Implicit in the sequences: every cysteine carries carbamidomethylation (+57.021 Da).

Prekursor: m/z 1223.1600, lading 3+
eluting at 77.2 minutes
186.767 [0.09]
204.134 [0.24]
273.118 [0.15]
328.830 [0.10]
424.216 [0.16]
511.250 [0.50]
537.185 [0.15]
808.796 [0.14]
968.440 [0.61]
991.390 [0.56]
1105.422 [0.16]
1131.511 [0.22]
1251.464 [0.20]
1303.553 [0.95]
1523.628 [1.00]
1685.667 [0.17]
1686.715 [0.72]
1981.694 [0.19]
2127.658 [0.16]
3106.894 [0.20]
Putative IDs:
  SQGYGGYGGYDYTGYN(deam)NYYGYGDYSNQQSGYGK	40%
  SQGYGGYGGYDYTGYNNYYGYGDYSNQQSGYGK selected as M+1	30%
  SQGYGGYGGYDYTGYNN(deam)YYGYGDYSNQQSGYGK	15%
Taxon: Homo sapiens | Neutral mass: 3666.458 Da
Identified fragments (first sequence):
mz,ion
204.134,y2 +GK
424.216,y4 +GY
511.250,y5 +S
968.440,y9
1131.511,y10 +Y
1303.553,y12 +GD
1523.628,y14 +GY
1686.715,y15 +Y
273.118,b3 +SQG
1105.422,b11
1251.464,b12-17

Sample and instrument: Organism: Homo sapiens. Conditions of this sample: extract: phosphotyrosine immunoprecipitation. The technique used to fragment the peptides was HCD.